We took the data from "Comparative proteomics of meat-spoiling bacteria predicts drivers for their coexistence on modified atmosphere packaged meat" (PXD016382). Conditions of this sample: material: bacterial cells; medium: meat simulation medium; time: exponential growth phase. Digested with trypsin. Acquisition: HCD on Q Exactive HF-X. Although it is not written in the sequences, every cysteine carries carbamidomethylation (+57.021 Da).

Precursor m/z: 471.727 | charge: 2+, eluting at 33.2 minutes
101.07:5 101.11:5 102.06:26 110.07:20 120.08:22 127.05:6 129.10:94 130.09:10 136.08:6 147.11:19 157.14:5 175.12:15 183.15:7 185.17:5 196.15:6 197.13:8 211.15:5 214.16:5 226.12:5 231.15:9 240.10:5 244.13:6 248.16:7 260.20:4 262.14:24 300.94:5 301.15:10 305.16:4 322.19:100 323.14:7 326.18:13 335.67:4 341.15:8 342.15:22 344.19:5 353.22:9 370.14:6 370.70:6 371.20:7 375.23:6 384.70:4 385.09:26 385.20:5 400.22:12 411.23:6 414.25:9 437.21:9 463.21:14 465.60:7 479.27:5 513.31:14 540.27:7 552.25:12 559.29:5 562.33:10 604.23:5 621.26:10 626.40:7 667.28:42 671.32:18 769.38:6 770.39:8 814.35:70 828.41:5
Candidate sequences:
  KFDDDFR, almost certain, 99%
Chemical formula: C42H59N11O14; Matched intensity: 36%; Taxon: Carnobacterium maltaromaticum; Observed mass: 941.439 Da; Order not shown by the fragments: none
Fragment annotation:
101.07 5 unassigned
101.11 5 a1
102.06 26 unassigned
110.07 20 unassigned
120.08 22 F immonium
127.05 6 unassigned
129.10 94 unassigned
130.09 10 unassigned
136.08 6 unassigned
147.11 19 unassigned
157.14 5 unassigned
175.12 15 y1
183.15 7 unassigned
185.17 5 unassigned
196.15 6 unassigned
197.13 8 unassigned
211.15 5 unassigned
214.16 5 unassigned
226.12 5 unassigned
231.15 9 unassigned
240.10 5 unassigned
244.13 6 unassigned
248.16 7 unassigned
260.20 4 unassigned
262.14 24 unassigned
300.94 5 unassigned
301.15 10 unassigned
305.16 4 y2-NH3
322.19 100 y2
323.14 7 unassigned
326.18 13 unassigned
335.67 4 unassigned
341.15 8 unassigned
342.15 22 unassigned
344.19 5 unassigned
353.22 9 unassigned
370.14 6 unassigned
370.70 6 unassigned
371.20 7 unassigned
375.23 6 unassigned
384.70 4 unassigned
385.09 26 unassigned
385.20 5 unassigned
400.22 12 unassigned
411.23 6 unassigned
414.25 9 unassigned
437.21 9 y3
463.21 14 parent-NH3++
465.60 7 unassigned
479.27 5 unassigned
513.31 14 unassigned
540.27 7 unassigned
552.25 12 y4
559.29 5 unassigned
562.33 10 unassigned
604.23 5 b5-NH3
621.26 10 b5
626.40 7 unassigned
667.28 42 y5
671.32 18 unassigned
769.38 6 unassigned
770.39 8 unassigned
814.35 70 y6
828.41 5 unassigned
Likely also present: GDVMEYTK (2+), giving y1 147.11, y2 248.16, y3 411.23, y4 540.27, y5 671.32, y6 770.39